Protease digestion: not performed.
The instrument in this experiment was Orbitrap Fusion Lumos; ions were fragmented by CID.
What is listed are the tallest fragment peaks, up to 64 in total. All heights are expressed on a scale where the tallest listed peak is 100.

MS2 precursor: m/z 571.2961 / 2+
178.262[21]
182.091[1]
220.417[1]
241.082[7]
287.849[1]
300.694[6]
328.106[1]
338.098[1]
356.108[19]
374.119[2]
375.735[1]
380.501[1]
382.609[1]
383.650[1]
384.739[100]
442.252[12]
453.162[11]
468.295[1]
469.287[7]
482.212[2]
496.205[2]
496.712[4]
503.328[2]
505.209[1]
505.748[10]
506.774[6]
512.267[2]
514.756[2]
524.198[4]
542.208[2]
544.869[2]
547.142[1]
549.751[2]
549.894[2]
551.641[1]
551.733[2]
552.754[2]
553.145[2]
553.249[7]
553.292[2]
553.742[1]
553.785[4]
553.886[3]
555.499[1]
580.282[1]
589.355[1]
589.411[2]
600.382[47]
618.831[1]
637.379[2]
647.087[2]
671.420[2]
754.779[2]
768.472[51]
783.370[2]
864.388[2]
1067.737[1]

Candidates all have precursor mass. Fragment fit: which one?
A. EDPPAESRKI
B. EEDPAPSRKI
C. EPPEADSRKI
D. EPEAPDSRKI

It's B: EEDPAPSRKI. Matched b and y ion counts: 3 for A, 11 for B, 3 for C and 3 for D.

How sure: 99%
Fragment ions: 241.082 b2-18 | 300.694 y5^2 | 356.108 b3-18 | 374.119 b3 | 375.735 y7-18^2 | 384.739 y7^2 | 442.252 y8^2 | 453.162 b4-18 | 469.287 internal PSRK | 503.328 y4 | 505.748 b9^2 | 506.774 y9^2 | 524.198 b5-18 | 542.208 b5 | 600.382 y5 | 637.379 internal PAPSRK | 671.420 y6 | 768.472 y7 | 864.388 b8-18